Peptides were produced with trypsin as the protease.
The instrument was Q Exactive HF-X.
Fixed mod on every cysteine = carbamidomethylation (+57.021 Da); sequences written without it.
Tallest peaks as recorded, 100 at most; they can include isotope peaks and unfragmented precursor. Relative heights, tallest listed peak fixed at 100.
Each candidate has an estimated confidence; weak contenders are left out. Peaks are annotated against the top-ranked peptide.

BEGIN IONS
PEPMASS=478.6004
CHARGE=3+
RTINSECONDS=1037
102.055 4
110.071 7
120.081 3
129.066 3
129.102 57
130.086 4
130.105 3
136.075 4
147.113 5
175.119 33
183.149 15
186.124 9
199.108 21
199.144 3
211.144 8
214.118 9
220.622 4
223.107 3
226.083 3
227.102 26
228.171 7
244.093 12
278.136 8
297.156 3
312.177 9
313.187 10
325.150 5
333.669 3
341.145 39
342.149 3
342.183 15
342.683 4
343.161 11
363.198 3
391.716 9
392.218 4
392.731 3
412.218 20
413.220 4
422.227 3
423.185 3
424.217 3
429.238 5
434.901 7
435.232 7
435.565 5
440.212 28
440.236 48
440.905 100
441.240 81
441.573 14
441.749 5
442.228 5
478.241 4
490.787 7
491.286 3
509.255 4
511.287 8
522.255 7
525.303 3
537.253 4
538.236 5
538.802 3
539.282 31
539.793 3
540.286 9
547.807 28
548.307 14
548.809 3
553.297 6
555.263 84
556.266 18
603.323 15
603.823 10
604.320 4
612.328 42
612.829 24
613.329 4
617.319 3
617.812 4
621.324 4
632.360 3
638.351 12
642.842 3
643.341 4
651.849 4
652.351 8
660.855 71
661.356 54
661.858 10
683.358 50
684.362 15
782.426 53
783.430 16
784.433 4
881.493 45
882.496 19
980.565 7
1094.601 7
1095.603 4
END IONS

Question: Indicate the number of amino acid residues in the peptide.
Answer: Residues: 12.

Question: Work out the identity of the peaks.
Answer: y1 +R at 175.119 | y2 +H at 312.177 | y3 +Q at 440.236 | y3²⁺ at 220.622 | y4 +D at 555.263 | y4²⁺ at 278.136 | y5 +K at 683.358 | y5²⁺ at 342.183 | y6 +V at 782.426 | y6²⁺ at 391.716 | y7 +V at 881.493 | y8 +V at 980.565 | y8²⁺ at 490.787 | y9 +N at 1094.601 | y9²⁺ at 547.807 | y10²⁺ +E at 612.328 | y11²⁺ +P at 660.855 | y11³⁺ at 440.905 | b2 +LP at 211.144 | b5 +ENV at 553.297 | y3-H2O at 422.227 | y4-H2O at 537.253 | y4-NH3 at 538.236 | y5-NH3²⁺ at 333.669 | y9-H2O²⁺ at 538.802 | y10-H2O²⁺ at 603.323 | y11-H2O²⁺ at 651.849 | a2 at 183.149 | a5 at 525.303 | NV-CO internal at 186.124 | PE-CO internal at 199.108 | VV internal at 199.144 | NV internal at 214.118 | EN-H2O internal at 226.083 | PE internal at 227.102 | VK internal at 228.171 | EN internal at 244.093 | NVV internal at 313.187 | ENV-H2O internal at 325.150 | PEN internal at 341.145 | ENV internal at 343.161 | PENV internal at 440.212 | ENVV internal at 442.228 | PENVV internal at 539.282 | PENVVV internal at 638.351 | imm E at 102.055 | imm H at 110.071 | PEN internal+i at 342.149 | y5²⁺+i at 342.683 | y6²⁺+i at 392.218 | y11³⁺+i at 441.240 | y11³⁺+2i at 441.573 | y8²⁺+i at 491.286 | PENVV internal+i at 540.286 | y9²⁺+i at 548.307 | y9²⁺+2i at 548.809 | y4+i at 556.266 | y10-H2O²⁺+i at 603.823 | y10-H2O²⁺+2i at 604.320 | y10²⁺+i at 612.829 | y10²⁺+2i at 613.329 | y11²⁺+i at 661.356 | y11²⁺+2i at 661.858 | y5+i at 684.362 | y6+i at 783.430 | y6+2i at 784.433 | y7+i at 882.496 | y9+i at 1095.603

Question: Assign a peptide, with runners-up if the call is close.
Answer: LPENVVVKDQHR
How sure: 99%
Alternative assignments: -